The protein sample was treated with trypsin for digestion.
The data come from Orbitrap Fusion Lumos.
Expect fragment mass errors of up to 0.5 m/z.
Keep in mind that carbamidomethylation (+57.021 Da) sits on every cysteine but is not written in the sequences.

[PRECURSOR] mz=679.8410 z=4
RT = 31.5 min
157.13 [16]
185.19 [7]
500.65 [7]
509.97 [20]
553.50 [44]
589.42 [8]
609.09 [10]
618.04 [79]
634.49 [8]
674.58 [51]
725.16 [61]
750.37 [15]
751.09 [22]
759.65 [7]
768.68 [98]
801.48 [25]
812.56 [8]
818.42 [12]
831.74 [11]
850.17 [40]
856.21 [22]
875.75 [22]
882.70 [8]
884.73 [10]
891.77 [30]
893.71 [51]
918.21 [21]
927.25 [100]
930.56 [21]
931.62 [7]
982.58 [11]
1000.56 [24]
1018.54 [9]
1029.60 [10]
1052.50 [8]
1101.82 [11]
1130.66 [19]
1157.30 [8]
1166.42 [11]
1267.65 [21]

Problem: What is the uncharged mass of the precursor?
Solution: Multiplying (m/z − 1.00728) by 4 gives a neutral mass of 2715.335 Da.

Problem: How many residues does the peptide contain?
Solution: It contains 25 residues.

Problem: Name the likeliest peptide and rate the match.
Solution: AVSQESDTLSYSTIESPGYVGTIRR
Assignment confidence: 99%

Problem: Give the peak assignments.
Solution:
ion	m/z
y1-H2O+	157.13
y9++ or b10++	509.97
y10++	553.50
y11++	618.04
y12++	674.58
y13++	725.16
y14-H2O++	759.65
y14++	768.68
b8-NH3+	801.48
b8+	818.42
y15++ or b16++	850.17
y24+++	882.70
y16-H2O++	884.73
y16++	893.71
b18-H2O++	918.21
b18++	927.25
y9+ or b10+	1018.54
y20++	1101.82
y21-H2O++	1157.30
y21++	1166.42

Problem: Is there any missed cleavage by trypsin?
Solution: 1; cleavage was missed after R24.

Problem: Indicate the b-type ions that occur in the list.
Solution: b8 and b18.